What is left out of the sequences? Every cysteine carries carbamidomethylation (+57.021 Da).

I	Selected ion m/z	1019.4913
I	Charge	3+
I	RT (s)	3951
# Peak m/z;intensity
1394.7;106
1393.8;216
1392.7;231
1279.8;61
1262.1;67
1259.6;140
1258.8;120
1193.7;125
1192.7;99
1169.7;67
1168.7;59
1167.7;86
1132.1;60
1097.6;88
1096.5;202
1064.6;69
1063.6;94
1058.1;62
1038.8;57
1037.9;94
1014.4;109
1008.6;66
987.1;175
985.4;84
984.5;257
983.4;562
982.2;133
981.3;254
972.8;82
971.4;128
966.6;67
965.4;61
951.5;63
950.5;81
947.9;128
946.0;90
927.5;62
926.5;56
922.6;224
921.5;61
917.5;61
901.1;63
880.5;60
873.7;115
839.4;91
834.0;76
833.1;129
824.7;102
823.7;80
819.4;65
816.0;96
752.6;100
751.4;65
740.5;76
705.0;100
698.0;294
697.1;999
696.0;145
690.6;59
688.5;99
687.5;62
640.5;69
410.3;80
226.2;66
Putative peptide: SNLVEHNGVLESEAGQPQALGSSGTCSSLK
Confidence: fairly confident, 90%
Modified residues: only the fixed ones | Theoretical neutral mass: 3055.4517 Da | Precursor mass error: +0.1 ppm | Explained intensity: 53% | Backbone bonds with an ion: 13 of 29 | Protein match: Ribosomal RNA processing protein 1 homolog B (RRP1B, Q14684) | Residues: 603-632 | Organism: Homo sapiens | Neutral mass: 3055.452 Da | Order taken from the database: S1-N7, G8-V9, G15-Q16, P17-Q18, S23-K30
Marked peaks: 640.5 b12²⁺, 697.1 y14²⁺, 705.0 b13²⁺, 740.5 b14²⁺, 816.0 y17-H2O²⁺, 833.1 b16²⁺, 839.4 y8, 880.5 y18-H2O²⁺, 926.5 y9, 950.5 b9, 965.4 y10-H2O, 981.3 b19²⁺, 983.4 y10, 984.5 y10 13C, 1037.9 b20²⁺, 1063.6 b10, 1064.6 b10 13C, 1096.5 y11, 1097.6 y11 13C, 1132.1 y23²⁺, 1167.7 y12, 1168.7 y12 13C, 1192.7 b11, 1279.8 b12, 1392.7 y14, 1393.8 y14 13C

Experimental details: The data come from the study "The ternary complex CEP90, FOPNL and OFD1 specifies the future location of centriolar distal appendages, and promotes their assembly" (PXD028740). The material is from Homo sapiens. Sample conditions: strain: HEK293 Flp-In T-REx; material: centrosome-nucleus complexes; extract: streptavidin pull-down (BioID). Proteolysis: trypsin. MS2 spectra: CID, acquired on Orbitrap Fusion. Fragments were measured at unit resolution, so match them within 0.5 m/z.